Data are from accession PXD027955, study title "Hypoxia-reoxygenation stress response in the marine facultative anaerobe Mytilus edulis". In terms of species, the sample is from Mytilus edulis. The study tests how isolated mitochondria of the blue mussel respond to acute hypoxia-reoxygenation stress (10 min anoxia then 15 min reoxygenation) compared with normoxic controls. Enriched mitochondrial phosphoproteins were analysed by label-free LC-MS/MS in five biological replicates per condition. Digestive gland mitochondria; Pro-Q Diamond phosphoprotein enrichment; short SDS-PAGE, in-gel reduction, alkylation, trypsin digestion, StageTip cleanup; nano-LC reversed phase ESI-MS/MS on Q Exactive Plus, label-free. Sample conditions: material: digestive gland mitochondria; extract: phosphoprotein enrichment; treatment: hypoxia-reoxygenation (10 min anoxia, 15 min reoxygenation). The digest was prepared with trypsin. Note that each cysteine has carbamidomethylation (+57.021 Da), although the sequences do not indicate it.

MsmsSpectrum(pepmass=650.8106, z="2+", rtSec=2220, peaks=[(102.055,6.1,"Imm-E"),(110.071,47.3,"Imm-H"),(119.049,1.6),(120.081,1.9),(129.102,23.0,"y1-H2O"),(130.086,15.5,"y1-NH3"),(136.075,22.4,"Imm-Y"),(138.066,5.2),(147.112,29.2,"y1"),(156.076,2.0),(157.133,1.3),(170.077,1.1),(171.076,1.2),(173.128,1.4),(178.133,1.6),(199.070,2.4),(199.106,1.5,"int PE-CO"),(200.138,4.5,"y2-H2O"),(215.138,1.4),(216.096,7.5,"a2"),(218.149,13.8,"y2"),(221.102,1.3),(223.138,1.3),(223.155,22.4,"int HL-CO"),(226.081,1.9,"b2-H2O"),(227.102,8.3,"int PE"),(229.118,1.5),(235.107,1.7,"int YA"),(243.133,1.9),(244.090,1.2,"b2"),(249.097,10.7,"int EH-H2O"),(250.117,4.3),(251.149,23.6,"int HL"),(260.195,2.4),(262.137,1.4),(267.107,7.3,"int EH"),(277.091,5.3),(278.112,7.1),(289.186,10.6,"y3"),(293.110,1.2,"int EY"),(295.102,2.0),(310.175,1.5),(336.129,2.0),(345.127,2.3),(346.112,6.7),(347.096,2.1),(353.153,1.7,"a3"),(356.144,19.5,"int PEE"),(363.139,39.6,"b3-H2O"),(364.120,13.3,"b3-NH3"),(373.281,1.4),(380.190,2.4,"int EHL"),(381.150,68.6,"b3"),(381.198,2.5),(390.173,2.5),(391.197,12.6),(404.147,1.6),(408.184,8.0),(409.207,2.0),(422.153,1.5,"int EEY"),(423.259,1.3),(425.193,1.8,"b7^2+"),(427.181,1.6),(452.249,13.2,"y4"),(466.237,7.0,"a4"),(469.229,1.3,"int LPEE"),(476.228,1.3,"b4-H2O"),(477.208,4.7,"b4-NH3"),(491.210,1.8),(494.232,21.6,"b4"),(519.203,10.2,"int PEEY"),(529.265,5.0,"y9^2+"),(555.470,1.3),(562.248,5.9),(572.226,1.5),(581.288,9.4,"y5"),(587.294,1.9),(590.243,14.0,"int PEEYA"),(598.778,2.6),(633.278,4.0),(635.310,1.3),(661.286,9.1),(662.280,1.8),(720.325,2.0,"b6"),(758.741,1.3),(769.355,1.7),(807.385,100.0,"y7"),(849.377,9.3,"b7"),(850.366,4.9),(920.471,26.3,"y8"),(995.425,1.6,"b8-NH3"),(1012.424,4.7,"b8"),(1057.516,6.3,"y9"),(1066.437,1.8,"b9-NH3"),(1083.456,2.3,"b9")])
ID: NEHLPEEYAAK (very high)
Elemental formula: C57H85N15O20
Monoisotopic mass: 1299.6095 Da
Intensity explained: 83%
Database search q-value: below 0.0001
Organism: Mytilus edulis
Neutral mass: 1299.607 Da
Stretches of unproven order: N1-E2, P5-E6